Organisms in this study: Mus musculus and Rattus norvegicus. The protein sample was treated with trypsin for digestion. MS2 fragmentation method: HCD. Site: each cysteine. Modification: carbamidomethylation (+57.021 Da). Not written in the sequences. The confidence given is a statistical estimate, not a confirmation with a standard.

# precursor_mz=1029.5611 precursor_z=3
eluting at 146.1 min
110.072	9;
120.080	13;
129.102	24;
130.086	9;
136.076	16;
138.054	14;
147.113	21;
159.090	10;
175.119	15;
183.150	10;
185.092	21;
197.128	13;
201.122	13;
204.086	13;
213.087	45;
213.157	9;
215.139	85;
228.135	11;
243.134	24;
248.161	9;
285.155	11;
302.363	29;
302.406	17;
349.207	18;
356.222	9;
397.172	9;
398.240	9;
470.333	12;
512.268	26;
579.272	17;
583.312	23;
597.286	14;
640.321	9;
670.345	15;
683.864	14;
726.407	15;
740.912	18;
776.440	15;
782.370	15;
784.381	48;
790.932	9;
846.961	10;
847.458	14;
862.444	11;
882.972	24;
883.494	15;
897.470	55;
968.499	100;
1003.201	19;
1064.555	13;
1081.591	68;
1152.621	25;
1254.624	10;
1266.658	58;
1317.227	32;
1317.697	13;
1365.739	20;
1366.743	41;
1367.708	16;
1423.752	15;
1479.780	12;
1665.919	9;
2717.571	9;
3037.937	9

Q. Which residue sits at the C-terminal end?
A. Lysine, i.e. K.

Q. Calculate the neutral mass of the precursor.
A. The value is 3085.661 Da, the product of (m/z − 1.00728) and 3.

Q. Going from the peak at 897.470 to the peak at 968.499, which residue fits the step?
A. The difference is 71.029, which corresponds to alanine (A), residue mass 71.037.

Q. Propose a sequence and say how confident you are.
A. EIPDPSSINAKTLELLVNAIAINSAYTTK (98%)

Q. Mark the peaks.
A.
147.113  y1
248.161  y2
349.207  y3
512.268  y4
583.312  y5
670.345  y6
784.381  y7
897.470  y8
968.499  y9
1081.591  y10
1266.658  y12
1365.739  y13
243.134  b2
1366.743  b13
683.864  b13(2+)
129.102  y1-H2O
130.086  y1-NH3
1064.555  y10-NH3
215.139  a2
185.092  PS internal
201.122  SI internal
213.087  PD internal
213.157  LV internal
228.135  IN internal
285.155  VNA internal
356.222  LEL internal
397.172  PDPS internal
398.240  LVNA internal
597.286  PDPSSI internal
136.076  imm(Y)

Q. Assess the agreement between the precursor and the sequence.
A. The mass error is +2.2 ppm, as the calculated m/z is 1029.5588.

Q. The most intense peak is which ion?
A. Peak m/z 968.499 -> y9: the last 9 residues (AINSAYTTK), charge 1+.

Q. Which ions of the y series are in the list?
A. y1, y2, y3, y4, y5, y6, y7, y8, y9, y10, y12 and y13.